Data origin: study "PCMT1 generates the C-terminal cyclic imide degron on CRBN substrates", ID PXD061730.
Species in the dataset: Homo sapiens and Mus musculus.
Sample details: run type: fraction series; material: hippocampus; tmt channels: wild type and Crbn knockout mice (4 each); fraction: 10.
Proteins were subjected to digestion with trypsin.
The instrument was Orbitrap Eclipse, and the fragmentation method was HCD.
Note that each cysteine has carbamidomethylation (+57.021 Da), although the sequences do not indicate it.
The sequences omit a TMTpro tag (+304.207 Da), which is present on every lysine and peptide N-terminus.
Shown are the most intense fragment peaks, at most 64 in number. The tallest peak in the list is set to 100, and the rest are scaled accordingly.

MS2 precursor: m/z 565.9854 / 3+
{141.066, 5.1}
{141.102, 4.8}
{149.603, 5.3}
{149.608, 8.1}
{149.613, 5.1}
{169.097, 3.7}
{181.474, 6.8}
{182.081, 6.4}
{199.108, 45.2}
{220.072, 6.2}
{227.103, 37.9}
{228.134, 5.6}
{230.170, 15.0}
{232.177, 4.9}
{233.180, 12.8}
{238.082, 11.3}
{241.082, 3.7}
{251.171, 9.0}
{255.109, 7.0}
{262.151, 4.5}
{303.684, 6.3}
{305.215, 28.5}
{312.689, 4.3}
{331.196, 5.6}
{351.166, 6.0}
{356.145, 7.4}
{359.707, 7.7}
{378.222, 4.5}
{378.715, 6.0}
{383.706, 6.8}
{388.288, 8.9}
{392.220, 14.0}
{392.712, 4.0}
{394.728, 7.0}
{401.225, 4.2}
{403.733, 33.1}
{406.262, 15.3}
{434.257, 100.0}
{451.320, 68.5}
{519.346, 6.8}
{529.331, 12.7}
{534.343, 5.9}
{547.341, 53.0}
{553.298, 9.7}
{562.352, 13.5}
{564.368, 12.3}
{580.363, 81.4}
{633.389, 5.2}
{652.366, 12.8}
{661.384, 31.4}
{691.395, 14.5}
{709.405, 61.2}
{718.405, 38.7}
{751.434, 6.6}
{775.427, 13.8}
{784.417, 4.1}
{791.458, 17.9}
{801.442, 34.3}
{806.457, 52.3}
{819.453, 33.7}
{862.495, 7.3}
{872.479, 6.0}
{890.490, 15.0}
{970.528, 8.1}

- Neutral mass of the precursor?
  The expression (m/z − 1.00728) × 3 evaluates to 1694.934 Da.

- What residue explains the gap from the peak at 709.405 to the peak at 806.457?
  Taking the difference yields 97.052, in agreement with proline (P), residue mass 97.053.

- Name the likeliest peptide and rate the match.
  ELNGTAPEEK
Conf.: 99%

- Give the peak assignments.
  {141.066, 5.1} n/a
{141.102, 4.8} internal AP-CO
{149.603, 5.3} n/a
{149.608, 8.1} n/a
{149.613, 5.1} n/a
{169.097, 3.7} internal AP
{181.474, 6.8} n/a
{182.081, 6.4} n/a
{199.108, 45.2} internal PE-CO
{220.072, 6.2} n/a
{227.103, 37.9} internal PE
{228.134, 5.6} internal LN
{230.170, 15.0} n/a
{232.177, 4.9} n/a
{233.180, 12.8} n/a
{238.082, 11.3} n/a
{241.082, 3.7} n/a
{251.171, 9.0} n/a
{255.109, 7.0} n/a
{262.151, 4.5} n/a
{303.684, 6.3} n/a
{305.215, 28.5} tag ion
{312.689, 4.3} n/a
{331.196, 5.6} n/a
{351.166, 6.0} n/a
{356.145, 7.4} internal PEE
{359.707, 7.7} n/a
{378.222, 4.5} n/a
{378.715, 6.0} n/a
{383.706, 6.8} n/a
{388.288, 8.9} n/a
{392.220, 14.0} n/a
{392.712, 4.0} n/a
{394.728, 7.0} y4-H2O(2+)
{401.225, 4.2} n/a
{403.733, 33.1} y4(2+)
{406.262, 15.3} a1
{434.257, 100.0} b1
{451.320, 68.5} y1
{519.346, 6.8} a2
{529.331, 12.7} b2-H2O
{534.343, 5.9} n/a
{547.341, 53.0} b2
{553.298, 9.7} n/a
{562.352, 13.5} y2-H2O
{564.368, 12.3} n/a
{580.363, 81.4} y2
{633.389, 5.2} a3
{652.366, 12.8} n/a
{661.384, 31.4} b3
{691.395, 14.5} y3-H2O
{709.405, 61.2} y3
{718.405, 38.7} b4
{751.434, 6.6} n/a
{775.427, 13.8} n/a
{784.417, 4.1} n/a
{791.458, 17.9} a5
{801.442, 34.3} b5-H2O
{806.457, 52.3} y4
{819.453, 33.7} b5
{862.495, 7.3} a6
{872.479, 6.0} b6-H2O
{890.490, 15.0} b6
{970.528, 8.1} n/a

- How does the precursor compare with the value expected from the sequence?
  The error is +0.4 ppm relative to the theoretical m/z of 565.9851.

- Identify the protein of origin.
  Phospholipase A-2-activating protein (PLAA, Q9Y263, Homo sapiens), residues 557 to 566; number of other genes with the same peptide: 1.

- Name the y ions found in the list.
  y1, y2, y3 and y4.

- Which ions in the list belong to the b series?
  b1, b2, b3, b4, b5 and b6.